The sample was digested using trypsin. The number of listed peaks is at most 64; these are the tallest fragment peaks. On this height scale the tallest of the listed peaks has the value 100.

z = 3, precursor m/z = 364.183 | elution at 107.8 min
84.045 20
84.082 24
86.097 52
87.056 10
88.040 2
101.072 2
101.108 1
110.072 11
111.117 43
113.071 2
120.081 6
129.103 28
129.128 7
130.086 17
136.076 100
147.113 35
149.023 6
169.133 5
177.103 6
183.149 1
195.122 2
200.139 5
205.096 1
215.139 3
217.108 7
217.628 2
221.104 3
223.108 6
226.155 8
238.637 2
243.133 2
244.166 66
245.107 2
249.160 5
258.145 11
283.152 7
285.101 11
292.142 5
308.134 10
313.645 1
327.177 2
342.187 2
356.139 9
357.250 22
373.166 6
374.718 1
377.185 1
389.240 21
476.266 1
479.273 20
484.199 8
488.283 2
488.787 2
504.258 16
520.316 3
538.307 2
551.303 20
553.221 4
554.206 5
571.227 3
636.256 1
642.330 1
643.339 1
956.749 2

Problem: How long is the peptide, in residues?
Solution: Residue count: 9.

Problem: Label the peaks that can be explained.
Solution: 147.113 y1 | 244.166 y2 | 357.250 y3 | 520.316 y4 | 285.101 b2 | 356.139 b3 | 484.199 b4 | 571.227 b5 | 129.103 y1-18 | 130.086 y1-17 | 226.155 y2-18 | 221.104 b2-64 | 292.142 b3-64 | 553.221 b5-18 | 554.206 b5-17 | 84.045 immonium Q-17 | 84.082 immonium K-17 | 86.097 immonium L/I | 101.072 immonium Q | 101.108 immonium K | 110.072 immonium H | 136.076 immonium Y

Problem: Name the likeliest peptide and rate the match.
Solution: M(ox)HAQSYLPK, 0.99

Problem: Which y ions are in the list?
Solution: y1, y2, y3 and y4.

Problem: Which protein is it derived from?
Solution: Zinc protease PqqE (pqqE, O25656, Helicobacter pylori), residues 24 to 32.